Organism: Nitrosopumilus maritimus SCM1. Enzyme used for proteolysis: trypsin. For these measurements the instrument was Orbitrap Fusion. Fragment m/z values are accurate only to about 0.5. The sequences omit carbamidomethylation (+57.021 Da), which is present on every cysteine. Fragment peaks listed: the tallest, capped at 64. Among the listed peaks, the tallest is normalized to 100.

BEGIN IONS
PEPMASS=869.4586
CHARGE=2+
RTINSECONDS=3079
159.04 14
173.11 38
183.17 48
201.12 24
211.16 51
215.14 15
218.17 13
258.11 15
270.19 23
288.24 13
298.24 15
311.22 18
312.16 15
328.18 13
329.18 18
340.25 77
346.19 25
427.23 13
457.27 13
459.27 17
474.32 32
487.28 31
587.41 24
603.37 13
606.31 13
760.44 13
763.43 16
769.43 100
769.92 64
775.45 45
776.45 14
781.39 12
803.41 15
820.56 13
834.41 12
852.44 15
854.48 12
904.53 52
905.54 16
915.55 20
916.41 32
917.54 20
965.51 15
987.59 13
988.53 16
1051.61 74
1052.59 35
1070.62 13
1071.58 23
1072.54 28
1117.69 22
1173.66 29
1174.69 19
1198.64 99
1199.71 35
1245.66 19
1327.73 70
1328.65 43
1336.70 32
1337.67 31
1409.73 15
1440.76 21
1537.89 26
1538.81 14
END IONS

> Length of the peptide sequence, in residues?
Residues: 15.

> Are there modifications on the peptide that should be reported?
No modifications to list.

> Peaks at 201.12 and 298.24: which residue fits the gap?
Delta = 97.12; match: proline (P) (residue mass 97.05).

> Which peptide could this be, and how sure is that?
- SLPLEFFESTLQQAK | 99%

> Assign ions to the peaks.
mz,ion
173.11,a2
183.17,b2-H2O
201.12,b2
218.17,y2
270.19,a3
298.24,b3
328.18,y3-H2O
329.18,y3-NH3
346.19,y3
457.27,y4-NH3
474.32,y4
587.41,y5
760.44,y13-H2O^2
769.43,y13^2
775.45,y7
776.45,y7 13C
834.41,b7
904.53,y8
905.54,y8 13C
1051.61,y9
1052.59,y9 13C
1198.64,y10
1199.71,y10 13C
1327.73,y11
1328.65,y11 13C
1440.76,y12
1537.89,y13
1538.81,y13 13C

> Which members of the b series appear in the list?
b2, b3 and b7.